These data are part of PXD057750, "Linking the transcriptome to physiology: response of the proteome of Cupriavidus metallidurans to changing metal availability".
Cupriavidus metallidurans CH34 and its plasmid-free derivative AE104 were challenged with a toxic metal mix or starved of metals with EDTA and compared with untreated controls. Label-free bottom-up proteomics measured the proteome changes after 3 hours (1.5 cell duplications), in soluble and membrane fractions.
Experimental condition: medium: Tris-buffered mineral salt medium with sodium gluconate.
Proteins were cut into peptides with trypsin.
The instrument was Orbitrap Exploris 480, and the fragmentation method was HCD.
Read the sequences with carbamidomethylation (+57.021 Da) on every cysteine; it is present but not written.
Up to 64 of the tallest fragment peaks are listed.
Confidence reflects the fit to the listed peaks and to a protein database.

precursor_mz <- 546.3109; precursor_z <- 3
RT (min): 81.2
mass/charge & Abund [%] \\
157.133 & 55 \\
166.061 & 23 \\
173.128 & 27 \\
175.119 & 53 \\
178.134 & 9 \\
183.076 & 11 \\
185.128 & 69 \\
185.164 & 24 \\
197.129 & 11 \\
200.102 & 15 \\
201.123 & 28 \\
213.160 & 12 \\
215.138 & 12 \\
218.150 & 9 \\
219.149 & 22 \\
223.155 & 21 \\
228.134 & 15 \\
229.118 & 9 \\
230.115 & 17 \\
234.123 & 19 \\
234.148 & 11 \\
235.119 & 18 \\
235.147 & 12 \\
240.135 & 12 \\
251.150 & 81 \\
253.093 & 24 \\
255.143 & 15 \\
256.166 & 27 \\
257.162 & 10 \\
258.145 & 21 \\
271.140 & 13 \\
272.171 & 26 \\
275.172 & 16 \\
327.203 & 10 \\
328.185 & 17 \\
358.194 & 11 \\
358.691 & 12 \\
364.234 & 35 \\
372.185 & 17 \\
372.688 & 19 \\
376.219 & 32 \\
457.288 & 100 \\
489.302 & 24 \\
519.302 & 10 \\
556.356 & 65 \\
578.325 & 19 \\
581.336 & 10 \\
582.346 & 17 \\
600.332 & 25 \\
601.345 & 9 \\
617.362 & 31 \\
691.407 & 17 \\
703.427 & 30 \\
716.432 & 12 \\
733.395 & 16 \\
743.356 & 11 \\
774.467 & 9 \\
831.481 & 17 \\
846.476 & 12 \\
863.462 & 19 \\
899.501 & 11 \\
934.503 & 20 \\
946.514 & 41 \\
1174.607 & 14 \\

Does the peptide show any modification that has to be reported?
Yes, it bears deamidation on N7.

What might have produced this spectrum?
* LHLVDLN(+0.98)GAFVGKPR | 0.99

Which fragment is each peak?
y1 = 175.119; y2 = 272.171; y4 = 457.288; y5 = 556.356; y6 = 703.427; y7 = 774.467; y8 = 831.481; y9 = 946.514; y11 = 1174.607; b2 = 251.150; b3 = 364.234; b5 = 578.325; b6 = 691.407; b8 = 863.462; b9 = 934.503; y2-NH3 = 255.143; a2 = 223.155; int LV-CO = 185.164; int DL-CO = 201.123; int LV = 213.160; int DL = 229.118; int LVD = 328.185

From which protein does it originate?
1-(5-phosphoribosyl)-5-[(5-phosphoribosylamino)methylideneamino] imidazole-4-carboxamide isomerase (hisA, Q1LIB1), residues 47 to 61.

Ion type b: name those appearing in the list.
b2, b3, b5, b6, b8 and b9.

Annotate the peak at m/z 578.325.
At m/z 578.325 the ion is b5, which denotes the first 5 residues (LHLVD), charge 1+.

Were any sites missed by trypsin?
Count: 0.